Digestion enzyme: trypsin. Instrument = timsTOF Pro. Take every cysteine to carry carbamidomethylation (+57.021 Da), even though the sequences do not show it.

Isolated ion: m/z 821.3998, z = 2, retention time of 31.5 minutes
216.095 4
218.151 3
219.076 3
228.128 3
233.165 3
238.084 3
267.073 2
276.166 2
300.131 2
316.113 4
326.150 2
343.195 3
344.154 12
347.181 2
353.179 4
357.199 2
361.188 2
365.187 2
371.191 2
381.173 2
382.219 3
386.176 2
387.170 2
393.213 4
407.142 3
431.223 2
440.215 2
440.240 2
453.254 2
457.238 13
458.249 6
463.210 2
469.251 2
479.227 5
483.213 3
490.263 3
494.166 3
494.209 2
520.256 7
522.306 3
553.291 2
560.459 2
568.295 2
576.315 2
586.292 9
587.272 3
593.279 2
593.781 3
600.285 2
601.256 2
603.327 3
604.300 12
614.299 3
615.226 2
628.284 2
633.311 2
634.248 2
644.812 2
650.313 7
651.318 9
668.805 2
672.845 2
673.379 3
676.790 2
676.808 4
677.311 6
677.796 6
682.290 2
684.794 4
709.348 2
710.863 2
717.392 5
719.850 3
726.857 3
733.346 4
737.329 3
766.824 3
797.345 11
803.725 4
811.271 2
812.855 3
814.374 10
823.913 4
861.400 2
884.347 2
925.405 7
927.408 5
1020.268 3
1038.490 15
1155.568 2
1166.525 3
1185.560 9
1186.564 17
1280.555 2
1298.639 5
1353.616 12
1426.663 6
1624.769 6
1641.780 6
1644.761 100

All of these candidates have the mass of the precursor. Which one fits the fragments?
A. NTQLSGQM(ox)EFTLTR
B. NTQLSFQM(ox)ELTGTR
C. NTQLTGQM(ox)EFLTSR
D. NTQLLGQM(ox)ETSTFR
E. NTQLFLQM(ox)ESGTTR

It's E: NTQLFLQM(ox)ESGTTR.

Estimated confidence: secure
Fragment annotation:
216.095 b2
276.166 y2
326.150 b3-H2O
343.195 int TQL
344.154 b3
440.215 b4-NH3
457.238 b4
463.210 y8^2
490.263 int TQLF
576.315 a5
586.292 b5-H2O
587.272 b5-NH3
593.279 y10^2
604.300 b5
650.313 y6
717.392 b6
733.346 y7-CH4SO
797.345 y7
861.400 y8-CH4SO
925.405 y8
1038.490 y9
1185.560 y10
1298.639 y11
1641.780 parent